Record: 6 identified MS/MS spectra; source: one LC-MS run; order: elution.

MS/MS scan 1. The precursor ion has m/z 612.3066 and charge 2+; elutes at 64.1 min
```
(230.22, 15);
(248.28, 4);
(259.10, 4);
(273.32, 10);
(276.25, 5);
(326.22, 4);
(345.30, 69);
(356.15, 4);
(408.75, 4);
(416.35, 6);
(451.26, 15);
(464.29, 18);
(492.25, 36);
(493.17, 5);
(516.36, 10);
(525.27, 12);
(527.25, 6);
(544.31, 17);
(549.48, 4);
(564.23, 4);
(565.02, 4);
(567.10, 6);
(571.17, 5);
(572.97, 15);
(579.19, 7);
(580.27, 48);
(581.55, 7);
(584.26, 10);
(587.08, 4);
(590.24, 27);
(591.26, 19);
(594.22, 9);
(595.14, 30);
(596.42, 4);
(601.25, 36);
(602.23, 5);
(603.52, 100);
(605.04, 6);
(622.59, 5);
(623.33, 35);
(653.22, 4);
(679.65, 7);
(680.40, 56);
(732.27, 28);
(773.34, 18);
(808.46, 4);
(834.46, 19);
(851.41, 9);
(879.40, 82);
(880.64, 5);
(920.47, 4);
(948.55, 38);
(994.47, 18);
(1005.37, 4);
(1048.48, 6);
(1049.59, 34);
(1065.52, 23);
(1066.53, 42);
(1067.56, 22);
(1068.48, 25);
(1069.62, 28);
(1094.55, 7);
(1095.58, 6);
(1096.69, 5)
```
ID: [TMT6plex]-DFMGPGNTR
Estimated confidence: 99%
Precursor mass error: +1.6 ppm
Cleavages seen: 7 of 8
Peak identities: 259.10 [y2-17], 276.25 [y2], 345.30 [b1], 464.29 [a2], 492.25 [b2], 493.17 [b2 iso1], 527.25 [y5-17], 544.31 [y5], 584.26 [y6-17], 595.14 [a3], 601.25 [y6], 602.23 [y6 iso1], 603.52 [parent-18(2+)], 623.33 [b3], 680.40 [b4], 732.27 [y7], 834.46 [b6], 879.40 [y8], 920.47 [a7], 948.55 [b7], 1049.59 [b8]

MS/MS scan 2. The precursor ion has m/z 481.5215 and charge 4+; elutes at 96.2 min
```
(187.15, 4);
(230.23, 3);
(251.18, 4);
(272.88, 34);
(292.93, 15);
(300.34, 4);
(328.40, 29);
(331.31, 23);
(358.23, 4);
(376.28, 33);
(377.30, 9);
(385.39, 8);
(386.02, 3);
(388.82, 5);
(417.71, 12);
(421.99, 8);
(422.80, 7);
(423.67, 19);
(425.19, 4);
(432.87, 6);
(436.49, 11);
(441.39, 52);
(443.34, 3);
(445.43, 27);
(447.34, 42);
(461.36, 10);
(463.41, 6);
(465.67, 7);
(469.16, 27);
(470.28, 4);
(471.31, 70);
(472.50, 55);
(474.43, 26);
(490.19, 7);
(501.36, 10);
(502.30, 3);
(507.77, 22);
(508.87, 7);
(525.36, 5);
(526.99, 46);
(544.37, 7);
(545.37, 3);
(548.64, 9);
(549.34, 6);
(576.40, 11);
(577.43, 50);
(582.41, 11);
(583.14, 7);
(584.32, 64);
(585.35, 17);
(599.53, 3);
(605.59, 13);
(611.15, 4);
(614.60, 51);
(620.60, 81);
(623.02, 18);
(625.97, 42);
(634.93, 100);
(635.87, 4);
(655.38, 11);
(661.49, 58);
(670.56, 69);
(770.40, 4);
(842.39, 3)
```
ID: [TMT6plex]-AGLLADTYLDVHHIR
Estimated confidence: 99%
Precursor mass error: -0.4 ppm
Cleavages seen: 9 of 14
Peak identities: 292.93 [b4(2+)], 328.40 [b5(2+)], 331.31 [y5(2+)], 358.23 [b2], 423.67 [y10(3+)], 425.19 [y3], 436.49 [b7(2+) or y7-18(2+)], 443.34 [a3], 445.43 [y7(2+)], 447.34 [y11(3+)], 471.31 [b3], 526.99 [y8(2+)], 544.37 [y4-18], 577.43 [y9(2+)], 584.32 [b4], 585.35 [b4 iso1], 623.02 [b10-18(2+)], 634.93 [y10(2+)], 655.38 [b5], 661.49 [y5], 670.56 [y11(2+)], 770.40 [b6]

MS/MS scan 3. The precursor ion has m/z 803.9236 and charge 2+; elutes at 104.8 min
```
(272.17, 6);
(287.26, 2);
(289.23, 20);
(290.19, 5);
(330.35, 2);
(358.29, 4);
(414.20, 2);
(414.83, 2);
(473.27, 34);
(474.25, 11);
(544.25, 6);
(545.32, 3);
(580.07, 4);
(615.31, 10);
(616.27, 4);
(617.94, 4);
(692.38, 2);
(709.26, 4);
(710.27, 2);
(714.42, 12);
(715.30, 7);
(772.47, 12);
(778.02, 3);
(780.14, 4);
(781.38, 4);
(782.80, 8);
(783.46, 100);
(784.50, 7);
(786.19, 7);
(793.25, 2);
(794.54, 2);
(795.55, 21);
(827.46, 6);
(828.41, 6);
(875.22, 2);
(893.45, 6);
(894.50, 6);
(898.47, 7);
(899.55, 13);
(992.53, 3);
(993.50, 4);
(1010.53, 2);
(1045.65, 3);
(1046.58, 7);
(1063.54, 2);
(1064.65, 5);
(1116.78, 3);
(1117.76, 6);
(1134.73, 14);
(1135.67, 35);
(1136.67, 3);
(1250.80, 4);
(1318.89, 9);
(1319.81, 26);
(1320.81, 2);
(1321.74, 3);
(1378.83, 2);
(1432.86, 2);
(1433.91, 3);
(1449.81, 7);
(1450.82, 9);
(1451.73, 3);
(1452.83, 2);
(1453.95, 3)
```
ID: [TMT6plex]-GADAAVLAFASDNR
Estimated confidence: 99%
Precursor mass error: +0.8 ppm
Cleavages seen: 10 of 13
Peak identities: 272.17 [y2-17], 287.26 [b1], 289.23 [y2], 330.35 [a2], 358.29 [b2], 473.27 [b3], 615.31 [b5], 616.27 [b5 iso1], 692.38 [y6-17], 709.26 [y6], 710.27 [y6 iso1], 714.42 [b6], 827.46 [b7], 893.45 [y8], 898.47 [b8], 992.53 [y9], 1046.58 [y10-17], 1063.54 [y10], 1134.73 [y11], 1318.89 [b12], 1432.86 [b13]

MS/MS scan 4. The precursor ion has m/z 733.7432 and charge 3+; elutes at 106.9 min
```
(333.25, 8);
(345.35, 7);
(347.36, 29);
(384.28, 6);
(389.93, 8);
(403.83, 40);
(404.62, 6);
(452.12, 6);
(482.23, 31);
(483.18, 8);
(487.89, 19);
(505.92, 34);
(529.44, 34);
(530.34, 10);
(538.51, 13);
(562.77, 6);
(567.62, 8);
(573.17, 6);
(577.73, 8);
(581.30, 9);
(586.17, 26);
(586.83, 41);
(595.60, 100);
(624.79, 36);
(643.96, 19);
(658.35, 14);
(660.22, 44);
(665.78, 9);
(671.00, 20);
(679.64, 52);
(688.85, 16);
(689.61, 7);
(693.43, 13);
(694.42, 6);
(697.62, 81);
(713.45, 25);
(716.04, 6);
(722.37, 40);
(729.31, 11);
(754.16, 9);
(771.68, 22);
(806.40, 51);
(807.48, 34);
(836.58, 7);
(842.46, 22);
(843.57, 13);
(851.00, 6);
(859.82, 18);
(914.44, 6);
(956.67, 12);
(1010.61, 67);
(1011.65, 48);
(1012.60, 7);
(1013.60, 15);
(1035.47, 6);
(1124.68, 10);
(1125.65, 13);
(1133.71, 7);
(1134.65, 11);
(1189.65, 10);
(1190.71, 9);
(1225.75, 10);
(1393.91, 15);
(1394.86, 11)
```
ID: [TMT6plex]-DHPNLPATNPALAEQLLR
Estimated confidence: 99%
Precursor mass error: +3.1 ppm
Cleavages seen: 14 of 17
Peak identities: 345.35 [b1], 347.36 [b4(2+)], 384.28 [y3-17], 403.83 [b5(2+)], 452.12 [b6(2+)], 482.23 [b2], 483.18 [b2 iso1], 487.89 [b7(2+)], 505.92 [y9(2+)], 529.44 [y4], 530.34 [y4 iso1], 538.51 [b8(2+)], 562.77 [y10(2+)], 595.60 [b9(2+)], 643.96 [b10(2+)], 658.35 [y5], 679.64 [b11(2+)], 688.85 [y13-17(2+) or y13-18(2+)], 693.43 [b4], 694.42 [b4 iso1], 697.62 [y13(2+)], 729.31 [y6], 754.16 [y14(2+)], 771.68 [b13(2+)], 806.40 [b5], 807.48 [b5 iso1], 842.46 [y7], 843.57 [y7 iso1], 859.82 [y16(2+)], 956.67 [b16(2+)], 1010.61 [y9], 1011.65 [y9 iso1], 1124.68 [y10], 1189.65 [b9], 1190.71 [b9 iso1], 1225.75 [y11]

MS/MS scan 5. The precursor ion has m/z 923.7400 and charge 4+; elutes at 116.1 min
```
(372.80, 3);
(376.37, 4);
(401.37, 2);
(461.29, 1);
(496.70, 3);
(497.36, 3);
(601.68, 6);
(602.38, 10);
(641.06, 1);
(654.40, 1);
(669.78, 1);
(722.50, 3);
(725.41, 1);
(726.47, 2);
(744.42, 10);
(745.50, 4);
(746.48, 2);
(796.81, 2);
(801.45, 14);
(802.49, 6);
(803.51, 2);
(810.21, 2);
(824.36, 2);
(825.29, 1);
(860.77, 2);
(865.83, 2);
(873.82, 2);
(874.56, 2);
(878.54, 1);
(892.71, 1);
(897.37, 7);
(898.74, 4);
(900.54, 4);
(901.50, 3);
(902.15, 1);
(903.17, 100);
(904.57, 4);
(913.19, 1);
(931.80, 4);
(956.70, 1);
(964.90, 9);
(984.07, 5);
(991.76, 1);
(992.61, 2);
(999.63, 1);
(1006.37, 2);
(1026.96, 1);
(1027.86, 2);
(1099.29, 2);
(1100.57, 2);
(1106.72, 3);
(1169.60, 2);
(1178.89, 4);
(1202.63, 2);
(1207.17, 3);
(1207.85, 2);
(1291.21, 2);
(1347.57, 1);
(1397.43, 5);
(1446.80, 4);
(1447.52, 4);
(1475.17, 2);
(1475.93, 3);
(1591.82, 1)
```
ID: [TMT6plex]-AHADEAPAPLPGSPAAAAADGESAGPALVVGPDGVK[TMT6plex]
Estimated confidence: 90%
Precursor mass error: +1.4 ppm
Cleavages seen: 8 of 35
Peak identities: 372.80 [y5(2+)], 376.37 [y1], 401.37 [y6(2+)], 496.70 [b8(2+)], 722.50 [b13(2+)], 744.42 [y5], 745.50 [y5 iso1], 801.45 [y6], 802.49 [y6 iso1], 824.36 [b6], 825.29 [b6 iso1], 900.54 [y7], 901.50 [y7 iso1], 1099.29 [b22(2+)]

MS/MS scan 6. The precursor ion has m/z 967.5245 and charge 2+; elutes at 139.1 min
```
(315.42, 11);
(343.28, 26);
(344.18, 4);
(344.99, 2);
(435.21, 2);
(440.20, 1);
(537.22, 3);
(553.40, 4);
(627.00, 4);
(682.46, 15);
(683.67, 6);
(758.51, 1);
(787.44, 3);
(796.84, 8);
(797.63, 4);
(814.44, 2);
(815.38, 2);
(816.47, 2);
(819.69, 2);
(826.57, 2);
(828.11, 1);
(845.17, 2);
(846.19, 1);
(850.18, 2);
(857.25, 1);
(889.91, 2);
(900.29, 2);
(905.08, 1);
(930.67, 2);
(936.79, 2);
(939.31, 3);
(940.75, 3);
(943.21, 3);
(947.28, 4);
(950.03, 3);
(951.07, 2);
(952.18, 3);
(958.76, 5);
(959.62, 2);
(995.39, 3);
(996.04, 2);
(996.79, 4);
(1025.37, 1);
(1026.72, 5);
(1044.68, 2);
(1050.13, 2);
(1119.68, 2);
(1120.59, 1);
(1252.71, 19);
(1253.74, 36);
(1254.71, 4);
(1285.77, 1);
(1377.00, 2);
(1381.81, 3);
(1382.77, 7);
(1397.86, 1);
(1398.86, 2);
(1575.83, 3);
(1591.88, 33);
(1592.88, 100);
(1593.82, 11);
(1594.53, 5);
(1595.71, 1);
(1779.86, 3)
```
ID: [TMT6plex]-IPIEPC[Carbamidomethyl]PTFITFNR
Estimated confidence: 99%
Precursor mass error: +0.5 ppm
Cleavages seen: 4 of 13
Peak identities: 315.42 [a1], 343.28 [b1], 537.22 [y4], 553.40 [b3], 627.00 [y10(2+)], 682.46 [b4], 787.44 [y13-18(2+)], 958.76 [parent-18(2+)], 1119.68 [b8-18], 1120.59 [b8-18 iso1], 1252.71 [y10], 1381.81 [y11], 1397.86 [b10], 1591.88 [y13]

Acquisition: The sample material stems from Paratrimastix pyriformis. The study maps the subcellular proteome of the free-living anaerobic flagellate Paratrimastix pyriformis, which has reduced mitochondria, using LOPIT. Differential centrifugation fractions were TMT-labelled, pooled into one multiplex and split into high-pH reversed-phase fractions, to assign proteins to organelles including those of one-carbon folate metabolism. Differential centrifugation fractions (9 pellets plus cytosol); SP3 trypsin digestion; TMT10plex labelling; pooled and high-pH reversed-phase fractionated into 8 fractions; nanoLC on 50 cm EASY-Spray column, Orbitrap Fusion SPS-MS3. Sample conditions: material: cells; tmt channels: differential centrifugation subcellular fractions (LOPIT). Cleavage enzyme: trypsin. The mass spectrometer used was Orbitrap Fusion, with CID as the fragmentation method. Low-resolution MS/MS; allow 0.5 m/z on fragment masses.